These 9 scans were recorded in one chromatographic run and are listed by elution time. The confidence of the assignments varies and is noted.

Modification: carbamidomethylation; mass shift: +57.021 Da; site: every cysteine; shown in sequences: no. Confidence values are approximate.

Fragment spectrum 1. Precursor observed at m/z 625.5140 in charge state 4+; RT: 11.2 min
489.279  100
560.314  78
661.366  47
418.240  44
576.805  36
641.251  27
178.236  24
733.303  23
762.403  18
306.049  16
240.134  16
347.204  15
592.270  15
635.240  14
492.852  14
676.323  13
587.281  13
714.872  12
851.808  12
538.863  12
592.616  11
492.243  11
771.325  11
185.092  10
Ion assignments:
| m/z | ion |
|---|---|
| 489.279 | y5 |
| 560.314 | y6 |
| 661.366 | y7 |
| 418.240 | y4 |
| 733.303 | b15-98^2+ |
| 762.403 | y8 |
| 347.204 | y3 |
| 492.852 | b14^3+ |
Plausible peptides: {"HS(ph)DSGSDSKHDATASSSTTAAATAR": 0.25, "HSDSGS(ph)DSKHDATASSSTTAAATAR": 0.15, "HSDSGSDS(ph)KHDATASSSTTAAATAR": 0.10, "HSDS(ph)GSDSKHDATASSSTTAAATAR": 0.10}
Precursor neutral mass: 2498.027 Da

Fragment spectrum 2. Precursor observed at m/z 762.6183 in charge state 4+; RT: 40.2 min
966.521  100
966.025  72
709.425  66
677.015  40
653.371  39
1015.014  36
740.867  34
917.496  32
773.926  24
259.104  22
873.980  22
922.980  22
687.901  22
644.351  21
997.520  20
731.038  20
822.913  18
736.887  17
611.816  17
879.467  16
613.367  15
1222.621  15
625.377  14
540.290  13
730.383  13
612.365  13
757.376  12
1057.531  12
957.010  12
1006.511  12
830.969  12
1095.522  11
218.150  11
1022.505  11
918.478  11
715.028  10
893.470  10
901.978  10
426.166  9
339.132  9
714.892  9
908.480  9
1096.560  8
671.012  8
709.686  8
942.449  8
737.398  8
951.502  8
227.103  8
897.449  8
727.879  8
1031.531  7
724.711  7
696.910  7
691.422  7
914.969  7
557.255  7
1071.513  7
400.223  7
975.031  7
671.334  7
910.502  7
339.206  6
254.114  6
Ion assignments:
| m/z | ion |
|---|---|
| 653.371 | b6 |
| 879.467 | b8 |
| 613.367 | y6 |
| 625.377 | a6 |
| 540.290 | b5 |
| 218.150 | y2 |
| 400.223 | y4-17 |
| 910.502 | y9-98 |
Plausible peptides: {"ARPSQLPEQSSSAQQNGSVSDIS(ph)PVQAAK": 0.75, "ARPSQLPEQSSSAQQNGSVS(ph)DISPVQAAK": 0.10}
Protein: Kinesin-like protein KIF2A (Kif2a, P28740)
Precursor neutral mass: 3046.444 Da

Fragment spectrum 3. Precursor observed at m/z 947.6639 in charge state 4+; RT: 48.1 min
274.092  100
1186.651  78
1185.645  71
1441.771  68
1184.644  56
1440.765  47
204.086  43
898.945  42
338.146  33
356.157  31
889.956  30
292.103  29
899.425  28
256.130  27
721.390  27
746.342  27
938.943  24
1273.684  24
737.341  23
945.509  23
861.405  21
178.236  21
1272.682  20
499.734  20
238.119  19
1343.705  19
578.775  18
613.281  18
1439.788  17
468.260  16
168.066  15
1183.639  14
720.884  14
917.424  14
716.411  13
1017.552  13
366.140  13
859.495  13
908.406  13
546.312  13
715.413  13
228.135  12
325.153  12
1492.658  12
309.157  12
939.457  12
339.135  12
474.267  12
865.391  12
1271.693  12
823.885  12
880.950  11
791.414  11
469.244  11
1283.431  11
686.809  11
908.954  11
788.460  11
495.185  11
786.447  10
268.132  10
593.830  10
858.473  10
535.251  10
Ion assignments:
| m/z | ion |
|---|---|
| 746.342 | b15^2+ |
| 737.341 | b15-18^2+ |
| 861.405 | b9 |
| 499.734 | b10^2+ |
| 578.775 | b12^2+ |
| 613.281 | b13-18^2+ |
| 468.260 | y4 |
| 917.424 | b19^2+ |
| 908.406 | b19-18^2+ |
| 865.391 | b18-17^2+ |
| 1283.431 | y11 |
| 686.809 | b14-18^2+ |
| 495.185 | y13^3+ |
| 535.251 | b11^2+ |
Plausible peptides: {"SRGEGSSSLHASSFTPGTSPTSVSSLDEDSDSS(ph)PSHK": 0.40, "SRGEGSSSLHASSFTPGTSPTSVSSLDEDS(ph)DSSPSHK": 0.10, "SRGEGSSSLHASS(ph)FTPGTSPTSVSSLDEDSDSSPSHK": 0.10, "SRGEGSSSLHASSFTPGTSPTSVSSLDEDSDS(ph)SPSHK": 0.10}
Precursor neutral mass: 3786.626 Da

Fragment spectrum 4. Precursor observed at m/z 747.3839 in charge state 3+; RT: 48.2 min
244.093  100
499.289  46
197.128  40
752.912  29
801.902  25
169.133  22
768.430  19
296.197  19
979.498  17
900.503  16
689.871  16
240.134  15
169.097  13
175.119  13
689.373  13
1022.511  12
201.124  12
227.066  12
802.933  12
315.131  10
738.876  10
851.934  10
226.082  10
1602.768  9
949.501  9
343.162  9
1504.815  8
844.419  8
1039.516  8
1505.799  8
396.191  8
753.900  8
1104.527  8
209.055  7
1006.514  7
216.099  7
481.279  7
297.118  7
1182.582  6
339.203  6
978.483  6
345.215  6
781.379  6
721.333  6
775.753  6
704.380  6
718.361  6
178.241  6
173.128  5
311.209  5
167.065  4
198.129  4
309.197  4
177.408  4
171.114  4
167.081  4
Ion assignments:
| m/z | ion |
|---|---|
| 244.093 | b2 |
| 499.289 | y5 |
| 197.128 | int(VP) |
| 752.912 | y16-98^2+ |
| 801.902 | y16^2+ |
| 169.133 | int(VP-28) |
| 768.430 | y8 |
| 296.197 | int(VPV) |
| 900.503 | y19-98^2+ |
| 169.097 | int(AP) |
| 201.124 | int(SL) |
| 227.066 | b2-17 |
| 226.082 | b2-18 |
| 949.501 | y19^2+ |
| 343.162 | b3 |
| 1504.815 | y16-98 |
| 216.099 | a2 |
| 481.279 | y5-18 |
| 345.215 | y3 |
| 704.380 | y15-98^2+ |
| 173.128 | int(SL-28) |
Plausible peptides: {"DQVPVVPGSLKGQS(ph)PTAPGPTK": 0.85}
Mods: phosphorylation on S14
Protein: Microtubule-associated protein 6 (Map6, Q7TSJ2)
Precursor neutral mass: 2239.130 Da

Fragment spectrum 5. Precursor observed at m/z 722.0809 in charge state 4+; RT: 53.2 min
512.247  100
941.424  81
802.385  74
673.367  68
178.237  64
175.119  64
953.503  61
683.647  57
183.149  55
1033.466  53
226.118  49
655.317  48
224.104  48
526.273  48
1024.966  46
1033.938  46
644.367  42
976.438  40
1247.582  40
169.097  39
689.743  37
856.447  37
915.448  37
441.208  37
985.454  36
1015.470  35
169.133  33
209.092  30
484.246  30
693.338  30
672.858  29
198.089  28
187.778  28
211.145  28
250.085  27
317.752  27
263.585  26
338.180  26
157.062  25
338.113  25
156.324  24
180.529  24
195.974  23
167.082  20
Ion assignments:
| m/z | ion |
|---|---|
| 512.247 | b6 |
| 941.424 | y17-98^2+ |
| 802.385 | y6 |
| 175.119 | y1 |
| 1033.466 | b21-18^2+ |
| 226.118 | int(GAP) |
| 655.317 | y5 |
| 526.273 | y4 |
| 1033.938 | y18^2+ |
| 1247.582 | y11 |
| 169.097 | b2 |
| 441.208 | b5 |
Plausible peptides: {"APQSGAPLPSS(ph)GNEQHSSASIFEHVDR": 0.30, "APQSGAPLPSSGNEQHSS(ph)ASIFEHVDR": 0.25, "APQSGAPLPSSGNEQHS(ph)SASIFEHVDR": 0.20, "APQSGAPLPSSGNEQHSSAS(ph)IFEHVDR": 0.10}
Precursor neutral mass: 2884.294 Da

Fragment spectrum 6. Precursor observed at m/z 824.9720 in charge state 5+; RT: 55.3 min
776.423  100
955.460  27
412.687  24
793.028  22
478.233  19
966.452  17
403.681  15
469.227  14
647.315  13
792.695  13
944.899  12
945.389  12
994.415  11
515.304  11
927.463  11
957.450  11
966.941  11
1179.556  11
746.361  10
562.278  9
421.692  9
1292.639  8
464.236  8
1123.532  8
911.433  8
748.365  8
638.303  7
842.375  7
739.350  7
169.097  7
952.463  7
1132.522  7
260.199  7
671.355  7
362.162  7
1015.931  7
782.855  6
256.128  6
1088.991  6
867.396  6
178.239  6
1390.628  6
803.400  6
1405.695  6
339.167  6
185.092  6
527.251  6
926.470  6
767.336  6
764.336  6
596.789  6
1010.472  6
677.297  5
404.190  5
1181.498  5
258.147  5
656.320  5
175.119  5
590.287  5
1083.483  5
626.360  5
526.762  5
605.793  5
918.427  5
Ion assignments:
| m/z | ion |
|---|---|
| 955.460 | b9 |
| 412.687 | b8-18^2+ |
| 793.028 | b24^3+ |
| 478.233 | b9^2+ |
| 966.452 | y18-98^2+ |
| 469.227 | b9-18^2+ |
| 647.315 | b13-18^2+ |
| 515.304 | y4 |
| 927.463 | a9 |
| 562.278 | b11^2+ |
| 421.692 | b8^2+ |
| 748.365 | b15^2+ |
| 842.375 | b8 |
| 739.350 | b15-18^2+ |
| 169.097 | int(PA) |
| 1132.522 | y22-98^2+ |
| 671.355 | y6-98 |
| 362.162 | b7-18^2+ |
| 256.128 | int(PAS) |
| 1088.991 | y21-98^2+ |
| 867.396 | y16-98^2+ |
| 185.092 | int(PS) |
| 767.336 | y14-98^2+ |
| 596.789 | b12-18^2+ |
| 677.297 | y18^3+ |
| 1181.498 | y22^2+ |
| 656.320 | b13^2+ |
| 175.119 | y1 |
| 526.762 | b10^2+ |
| 605.793 | b12^2+ |
Plausible peptides: {"SRGEHSSTLPASTPSYTSGTSPTSLSSLEEDSDSS(ph)PSRR": 0.60, "SRGEHSSTLPASTPSYTSGTSPTSLSSLEEDSDS(ph)SPSRR": 0.10}
Precursor neutral mass: 4119.824 Da

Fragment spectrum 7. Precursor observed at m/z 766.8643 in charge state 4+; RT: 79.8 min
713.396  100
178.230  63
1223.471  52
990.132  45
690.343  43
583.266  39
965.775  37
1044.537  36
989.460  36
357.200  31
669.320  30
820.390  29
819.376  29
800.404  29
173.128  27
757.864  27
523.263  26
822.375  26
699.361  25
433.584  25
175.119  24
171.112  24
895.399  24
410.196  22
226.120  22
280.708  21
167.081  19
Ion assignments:
| m/z | ion |
|---|---|
| 690.343 | y6 |
| 1044.537 | y9 |
| 819.376 | y7 |
| 175.119 | y1 |
| 171.112 | b2 |
| 410.196 | y7^2+ |
Plausible peptides: {"VAEQTFIKDDYLETLSS(ph)PKECGLGQR": 0.25, "VAEQTFIKDDY(ph)LETLSSPKECGLGQR": 0.10, "VAEQTFIKDDYLETLS(ph)SPKECGLGQR": 0.10, "VAEQTFIKDDYLET(ph)LSSPKECGLGQR": 0.05}
Precursor neutral mass: 3063.428 Da

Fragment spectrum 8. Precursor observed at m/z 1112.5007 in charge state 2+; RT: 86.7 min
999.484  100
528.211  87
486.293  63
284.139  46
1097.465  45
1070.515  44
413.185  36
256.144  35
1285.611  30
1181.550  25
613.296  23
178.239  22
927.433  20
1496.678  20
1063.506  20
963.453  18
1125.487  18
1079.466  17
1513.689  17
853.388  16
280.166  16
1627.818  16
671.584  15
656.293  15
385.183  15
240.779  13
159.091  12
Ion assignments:
| m/z | ion |
|---|---|
| 999.484 | y9-98 |
| 528.211 | int(PWED) |
| 486.293 | y4 |
| 284.139 | int(PW) |
| 1097.465 | y9 |
| 1070.515 | y10-98 |
| 413.185 | int(PWE) |
| 256.144 | int(PW-28) |
| 1285.611 | y12-98 |
| 613.296 | b5 |
| 1496.678 | y13 |
| 1063.506 | p-98^2+ |
| 963.453 | y17-98^2+ |
| 1079.466 | y9-18 |
| 280.166 | b3-18 |
| 159.091 | imm W |
Plausible peptides: {"LSPWEDLSQAPTMDS(ph)PLEK": 0.85}
Mods: phosphorylation on S15
Protein: Phospholipid phosphatase-related protein type 2 (Plppr2, Q8VCY8)
Precursor neutral mass: 2222.987 Da

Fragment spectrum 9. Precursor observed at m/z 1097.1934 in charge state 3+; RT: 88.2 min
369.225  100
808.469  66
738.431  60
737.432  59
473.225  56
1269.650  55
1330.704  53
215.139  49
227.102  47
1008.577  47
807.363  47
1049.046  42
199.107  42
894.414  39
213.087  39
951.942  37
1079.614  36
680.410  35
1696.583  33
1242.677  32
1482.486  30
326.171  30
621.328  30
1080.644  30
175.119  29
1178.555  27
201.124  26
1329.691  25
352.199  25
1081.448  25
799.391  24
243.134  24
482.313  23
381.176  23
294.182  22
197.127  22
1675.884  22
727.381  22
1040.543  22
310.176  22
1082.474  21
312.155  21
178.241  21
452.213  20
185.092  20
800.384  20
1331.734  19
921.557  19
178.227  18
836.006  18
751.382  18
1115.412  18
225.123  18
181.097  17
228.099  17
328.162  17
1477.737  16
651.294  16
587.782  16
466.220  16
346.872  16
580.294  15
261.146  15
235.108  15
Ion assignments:
| m/z | ion |
|---|---|
| 369.225 | y3 |
| 808.469 | y8 |
| 737.432 | y7 |
| 215.139 | a2 |
| 1008.577 | y10 |
| 1079.614 | y11 |
| 680.410 | y6 |
| 1242.677 | y12 |
| 175.119 | y1 |
| 1329.691 | y13 |
| 352.199 | y3-17 |
| 243.134 | b2 |
| 482.313 | y4 |
| 312.155 | b3-18 |
| 921.557 | y9 |
| 225.123 | b2-18 |
Plausible peptides: {"ELSSAVS(ph)PPNLHSDTPTFSYASLAGPTIPPR": 0.60, "ELSSAVSPPNLHSDT(ph)PTFSYASLAGPTIPPR": 0.05, "ELSS(ph)AVSPPNLHSDTPTFSYASLAGPTIPPR": 0.05, "ELS(ph)SAVSPPNLHSDTPTFSYASLAGPTIPPR": 0.05}
Precursor neutral mass: 3288.558 Da

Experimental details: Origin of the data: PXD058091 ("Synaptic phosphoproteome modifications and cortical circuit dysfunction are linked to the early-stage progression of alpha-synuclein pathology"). Sample from Mus musculus. Sample conditions: strain: C57; material: sensorimotor cortex homogenate; treatment: alpha-synuclein preformed fibrils; time: 3 months post-injection; extract: phosphopeptide enrichment (PolyMAC). The proteins were cleaved with trypsin. Run on Orbitrap Fusion Lumos, fragmented with HCD.